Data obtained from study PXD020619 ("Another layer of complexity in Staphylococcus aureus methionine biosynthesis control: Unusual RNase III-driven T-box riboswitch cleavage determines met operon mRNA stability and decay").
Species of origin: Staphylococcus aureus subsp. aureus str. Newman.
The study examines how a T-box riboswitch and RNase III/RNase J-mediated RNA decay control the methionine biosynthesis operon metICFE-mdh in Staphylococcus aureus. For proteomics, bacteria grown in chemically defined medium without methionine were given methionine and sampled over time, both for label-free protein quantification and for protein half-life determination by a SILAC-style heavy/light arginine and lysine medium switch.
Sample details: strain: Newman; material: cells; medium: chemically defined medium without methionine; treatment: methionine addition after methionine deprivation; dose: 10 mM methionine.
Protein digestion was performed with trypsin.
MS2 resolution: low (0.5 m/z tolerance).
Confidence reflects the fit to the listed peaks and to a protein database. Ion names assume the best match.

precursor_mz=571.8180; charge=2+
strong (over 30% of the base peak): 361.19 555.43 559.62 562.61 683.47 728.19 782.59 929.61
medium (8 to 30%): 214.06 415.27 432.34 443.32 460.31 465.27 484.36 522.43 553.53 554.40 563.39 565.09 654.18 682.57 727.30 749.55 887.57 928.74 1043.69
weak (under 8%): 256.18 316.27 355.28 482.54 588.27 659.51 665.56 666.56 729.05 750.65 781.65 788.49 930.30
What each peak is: 214.06 [b2] | 256.18 [y2] | 355.28 [y3] | 361.19 [b3] | 432.34 [a4] | 443.32 [b4-NH3] | 460.31 [b4] | 465.27 [y8 2+] | 484.36 [y4] | 522.43 [y9 2+] | 555.43 [y5] | 562.61 [precursor-H2O 2+] | 588.27 [b5] | 659.51 [b6] | 665.56 [y6-H2O] | 683.47 [y6] | 782.59 [y7] | 788.49 [b7] | 887.57 [b8] | 929.61 [y8] | 1043.69 [y9]
Possible sequences:
  VNFVQAEVTK[Label:13C(6)15N(2)] - 99%
Modified residues: a heavy SILAC label on K10; Chemical formula: C45[13C]6H83N11[15N]2O16; Share of listed intensity explained: 66%; Bonds covered: 8 of 9; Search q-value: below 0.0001; Protein: Type II NADH:quinone oxidoreductase (SAV0941, Q99VE0); Location: 76-85; Protein's organism: Staphylococcus aureus; Neutral mass: 1141.621 Da